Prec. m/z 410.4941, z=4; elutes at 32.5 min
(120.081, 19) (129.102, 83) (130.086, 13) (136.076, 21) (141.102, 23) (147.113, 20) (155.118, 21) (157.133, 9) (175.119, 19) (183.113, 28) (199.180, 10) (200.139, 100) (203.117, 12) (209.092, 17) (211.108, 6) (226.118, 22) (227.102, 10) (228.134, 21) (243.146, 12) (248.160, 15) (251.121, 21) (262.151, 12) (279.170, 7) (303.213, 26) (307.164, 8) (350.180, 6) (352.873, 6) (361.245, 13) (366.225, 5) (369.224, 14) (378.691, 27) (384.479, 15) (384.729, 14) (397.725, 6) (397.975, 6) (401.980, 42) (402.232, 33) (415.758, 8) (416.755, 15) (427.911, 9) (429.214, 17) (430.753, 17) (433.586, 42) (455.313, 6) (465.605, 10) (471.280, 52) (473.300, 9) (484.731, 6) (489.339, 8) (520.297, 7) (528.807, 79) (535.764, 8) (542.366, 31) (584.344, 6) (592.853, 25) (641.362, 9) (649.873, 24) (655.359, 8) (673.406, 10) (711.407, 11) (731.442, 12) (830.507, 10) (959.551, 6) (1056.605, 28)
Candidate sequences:
* NILNKPEVNQKLTK (prob. 99%)
Molecular formula: C72H127N21O22
Monoisotopic mass: 1637.9465 Da
Mass error: +0.5 ppm
Intensity explained: 52%
From protein: Kinesin-like protein KIF11 (KIF11, P52732)
Residues: 358-371
Taxon: Homo sapiens
Measured neutral mass: 1637.947 Da
Residues the ladder does not order: N1-I2, N9-Q10
Identified fragments: y(1)-H2O = 129.102; y(1)-NH3 = 130.086; y(1) = 147.113; a(2) = 200.139; int. PE-H2O = 209.092; b(2)-NH3 = 211.108; int. PE = 227.102; b(2) = 228.134; int. NK = 243.146; y(2) = 248.160; y(9)³⁺ = 352.873; y(3) = 361.245; y(6)²⁺ = 366.225; y(7)²⁺ = 415.758; y(11)³⁺ = 433.586; y(12)³⁺ = 471.280; y(4) = 489.339; y(9)-NH3²⁺ = 520.297; y(9)²⁺ = 528.807; y(10)-NH3²⁺ = 584.344; y(10)²⁺ = 592.853; y(11)-NH3²⁺ = 641.362; y(11)²⁺ = 649.873; y(6) = 731.442; y(7) = 830.507; y(8) = 959.551; y(9) = 1056.605

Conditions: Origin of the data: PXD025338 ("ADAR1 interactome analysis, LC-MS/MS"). Organism: Homo sapiens. Sample details: strain: HEK-293T; material: cells. The digesting enzyme was trypsin. Note that the data were acquired on Q Exactive with HCD fragmentation.